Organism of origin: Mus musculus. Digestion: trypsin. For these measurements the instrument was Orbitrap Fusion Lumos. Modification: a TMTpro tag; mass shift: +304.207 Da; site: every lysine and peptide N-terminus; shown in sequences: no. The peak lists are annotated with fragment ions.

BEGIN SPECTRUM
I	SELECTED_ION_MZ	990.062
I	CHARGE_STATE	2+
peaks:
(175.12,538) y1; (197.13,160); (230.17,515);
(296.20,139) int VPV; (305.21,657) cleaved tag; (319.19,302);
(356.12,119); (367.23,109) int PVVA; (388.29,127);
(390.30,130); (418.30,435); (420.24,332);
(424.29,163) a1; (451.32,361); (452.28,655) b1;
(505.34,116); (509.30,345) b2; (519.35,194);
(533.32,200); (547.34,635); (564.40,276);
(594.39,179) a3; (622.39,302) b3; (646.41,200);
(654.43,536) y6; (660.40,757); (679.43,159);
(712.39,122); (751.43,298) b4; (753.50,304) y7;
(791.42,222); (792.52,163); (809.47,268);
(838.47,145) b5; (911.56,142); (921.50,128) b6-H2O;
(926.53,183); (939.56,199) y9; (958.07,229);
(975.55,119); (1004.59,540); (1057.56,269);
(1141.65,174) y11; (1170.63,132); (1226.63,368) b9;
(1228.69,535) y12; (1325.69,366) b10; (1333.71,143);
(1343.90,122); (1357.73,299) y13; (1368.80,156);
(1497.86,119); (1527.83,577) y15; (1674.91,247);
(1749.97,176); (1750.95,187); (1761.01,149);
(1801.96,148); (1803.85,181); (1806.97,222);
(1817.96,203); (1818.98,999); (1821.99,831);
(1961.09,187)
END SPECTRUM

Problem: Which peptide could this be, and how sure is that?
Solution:
* FGLESTTGEVPVVAIR - high

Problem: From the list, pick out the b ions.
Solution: b1, b2, b3, b4, b5, b9 and b10.